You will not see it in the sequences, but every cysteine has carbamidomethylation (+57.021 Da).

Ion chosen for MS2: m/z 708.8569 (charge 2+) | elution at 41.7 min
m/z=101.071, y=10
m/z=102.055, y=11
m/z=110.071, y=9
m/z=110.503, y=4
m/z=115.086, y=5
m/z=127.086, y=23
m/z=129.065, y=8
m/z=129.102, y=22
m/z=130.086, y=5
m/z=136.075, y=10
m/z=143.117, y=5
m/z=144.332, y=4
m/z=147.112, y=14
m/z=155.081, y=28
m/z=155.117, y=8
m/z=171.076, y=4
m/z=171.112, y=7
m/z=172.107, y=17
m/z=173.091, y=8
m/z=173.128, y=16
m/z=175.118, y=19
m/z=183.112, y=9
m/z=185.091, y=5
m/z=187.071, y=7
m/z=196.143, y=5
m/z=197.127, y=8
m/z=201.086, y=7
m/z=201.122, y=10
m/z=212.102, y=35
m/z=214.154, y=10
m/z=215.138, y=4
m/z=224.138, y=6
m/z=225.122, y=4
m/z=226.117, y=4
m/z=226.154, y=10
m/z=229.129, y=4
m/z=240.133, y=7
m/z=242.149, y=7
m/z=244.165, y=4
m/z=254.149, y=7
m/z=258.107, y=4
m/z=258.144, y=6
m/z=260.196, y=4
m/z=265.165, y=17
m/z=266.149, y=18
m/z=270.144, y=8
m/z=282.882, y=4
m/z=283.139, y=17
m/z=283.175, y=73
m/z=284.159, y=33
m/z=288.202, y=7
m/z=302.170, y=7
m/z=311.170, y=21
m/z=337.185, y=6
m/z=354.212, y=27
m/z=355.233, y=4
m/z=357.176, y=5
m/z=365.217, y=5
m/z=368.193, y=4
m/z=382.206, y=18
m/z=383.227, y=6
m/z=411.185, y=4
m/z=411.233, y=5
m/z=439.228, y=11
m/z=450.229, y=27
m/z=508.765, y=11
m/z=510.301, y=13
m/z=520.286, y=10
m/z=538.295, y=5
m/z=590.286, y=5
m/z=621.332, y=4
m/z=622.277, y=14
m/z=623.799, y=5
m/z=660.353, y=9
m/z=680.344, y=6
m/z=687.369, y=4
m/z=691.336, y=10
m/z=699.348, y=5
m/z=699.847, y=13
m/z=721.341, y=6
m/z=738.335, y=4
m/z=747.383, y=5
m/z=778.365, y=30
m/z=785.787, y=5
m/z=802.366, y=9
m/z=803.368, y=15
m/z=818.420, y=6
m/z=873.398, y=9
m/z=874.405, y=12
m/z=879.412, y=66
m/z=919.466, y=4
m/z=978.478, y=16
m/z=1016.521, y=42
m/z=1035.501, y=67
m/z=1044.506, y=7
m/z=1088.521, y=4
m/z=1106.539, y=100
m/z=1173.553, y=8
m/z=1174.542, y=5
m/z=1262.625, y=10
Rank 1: AVSGGPIMHQYTR (80%); or anything else (20%)
Neutral mass: 1415.699 Da
Peaks accounted for: 175.118 y1; 439.228 y3; 623.799 y11^2+; 171.112 b2; 258.144 b3; 978.478 b10; 240.133 b3-18; 143.117 a2; 699.847 precursor-18^2+; 101.071 imm(Q); 110.071 imm(H); 136.075 imm(Y)

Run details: The sample was sourced from Sparus aurata. The sample: material: skin mucus; treatment: hypoxia. Enzyme: trypsin. Recorded on Q Exactive.